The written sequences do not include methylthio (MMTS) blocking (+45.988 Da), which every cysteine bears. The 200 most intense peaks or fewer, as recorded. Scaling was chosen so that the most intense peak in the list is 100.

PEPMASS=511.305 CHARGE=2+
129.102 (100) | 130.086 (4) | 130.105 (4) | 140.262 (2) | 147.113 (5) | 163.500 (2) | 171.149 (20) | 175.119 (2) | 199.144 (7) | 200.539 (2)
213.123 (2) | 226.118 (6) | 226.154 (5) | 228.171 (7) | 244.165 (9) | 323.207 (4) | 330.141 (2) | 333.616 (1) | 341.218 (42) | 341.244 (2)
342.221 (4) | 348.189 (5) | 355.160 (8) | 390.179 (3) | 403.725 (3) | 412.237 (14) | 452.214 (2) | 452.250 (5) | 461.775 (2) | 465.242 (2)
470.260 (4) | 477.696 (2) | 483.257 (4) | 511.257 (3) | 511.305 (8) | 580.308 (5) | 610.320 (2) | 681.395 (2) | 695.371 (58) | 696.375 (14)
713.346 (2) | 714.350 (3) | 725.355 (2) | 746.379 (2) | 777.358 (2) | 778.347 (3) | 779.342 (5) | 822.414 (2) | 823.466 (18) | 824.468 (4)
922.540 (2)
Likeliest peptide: VVKPQEPPK
How sure: 99%
Elemental formula: C47H80N12O13; Calculated monoisotopic mass: 1020.5968 Da; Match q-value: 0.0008
Marked peaks: 129.10: y1-H2O, 130.09: y1-NH3, 130.11: y1-H2O M+1, 147.11: y1, 171.15: a2, 199.14: b2, 226.12: internal-PQ, 226.15: y2-H2O, 228.17: internal-VK, 244.17: y2, 323.21: y3-H2O, 341.22: y3, 342.22: y3 M+1, 348.19: y6^2, 355.16: internal-PQE, 403.73: y7-NH3^2, 412.24: y7^2, 452.21: internal-PQEP, 452.25: y4-H2O, 461.78: y8^2, 470.26: y4, 483.26: internal-KPQE, 511.31: p^2, 580.31: y5-H2O, 681.40: b6, 695.37: y6, 696.38: y6 M+1, 823.47: y7, 824.47: y7 M+1, 922.54: y8

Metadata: Species sampled: Marchantia polymorpha. For digestion, trypsin was used. Run on Orbitrap Exploris 480, fragmented with HCD.